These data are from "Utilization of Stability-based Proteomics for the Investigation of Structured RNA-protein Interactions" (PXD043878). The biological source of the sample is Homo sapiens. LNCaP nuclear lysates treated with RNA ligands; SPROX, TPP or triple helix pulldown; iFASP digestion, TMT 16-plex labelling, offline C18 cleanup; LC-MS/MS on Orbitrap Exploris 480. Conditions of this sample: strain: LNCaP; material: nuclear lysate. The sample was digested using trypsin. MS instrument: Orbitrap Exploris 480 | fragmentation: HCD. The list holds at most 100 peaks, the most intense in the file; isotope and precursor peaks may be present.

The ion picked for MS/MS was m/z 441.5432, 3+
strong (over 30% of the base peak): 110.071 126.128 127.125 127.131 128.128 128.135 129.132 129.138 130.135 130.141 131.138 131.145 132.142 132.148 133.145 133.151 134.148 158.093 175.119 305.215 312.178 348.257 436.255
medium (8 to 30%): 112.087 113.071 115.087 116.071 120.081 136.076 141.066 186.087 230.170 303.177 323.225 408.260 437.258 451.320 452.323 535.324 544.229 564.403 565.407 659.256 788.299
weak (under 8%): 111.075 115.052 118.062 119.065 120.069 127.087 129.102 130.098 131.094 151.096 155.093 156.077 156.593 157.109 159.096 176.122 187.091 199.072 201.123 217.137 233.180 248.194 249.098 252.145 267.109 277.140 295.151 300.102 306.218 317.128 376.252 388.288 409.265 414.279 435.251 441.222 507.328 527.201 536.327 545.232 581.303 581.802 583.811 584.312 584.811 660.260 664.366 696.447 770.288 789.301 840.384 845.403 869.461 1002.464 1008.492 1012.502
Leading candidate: (+304.21)-MVEDCEHR
Estimated probability: 0.99
Monoisotopic mass: 1321.6079 Da
Explained intensity: 84%
Backbone bonds with an ion: 6 of 7
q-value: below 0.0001
Observed mass: 1321.608 Da
Order not shown by the fragments: C5-E6
Fragment matches:
436.255 → b(1)
130.141 → tag reporter
128.128 → tag reporter
132.148 → tag reporter
127.131 → tag reporter
129.132 → tag reporter
133.145 → tag reporter
133.151 → tag reporter
128.135 → tag reporter
134.148 → tag reporter
130.135 → tag reporter
132.142 → tag reporter
175.119 → y(1)
131.138 → tag reporter
126.128 → tag reporter
129.138 → tag reporter
127.125 → tag reporter
131.145 → tag reporter
110.071 → imm. H
158.093 → y(1)-17
305.215 → tag ion
312.178 → y(2)
408.260 → a(1)
544.229 → y(4)
535.324 → b(2)
659.256 → y(5)
112.087 → imm. R-17
437.258 → b(1) isotope
788.299 → y(6)
770.288 → y(6)-18
295.151 → y(2)-17
159.096 → y(1)-17 isotope
507.328 → a(2)
249.098 → EH-18 internal
157.109 → y(1)-18
660.260 → y(5) isotope
536.327 → b(2) isotope
789.301 → y(6) isotope
176.122 → y(1) isotope
409.265 → a(1) isotope
267.109 → EH internal
306.218 → tag ion isotope
527.201 → y(4)-17
545.232 → y(4) isotope
664.366 → b(3)
111.075 → imm. H isotope
156.593 → y(2)^2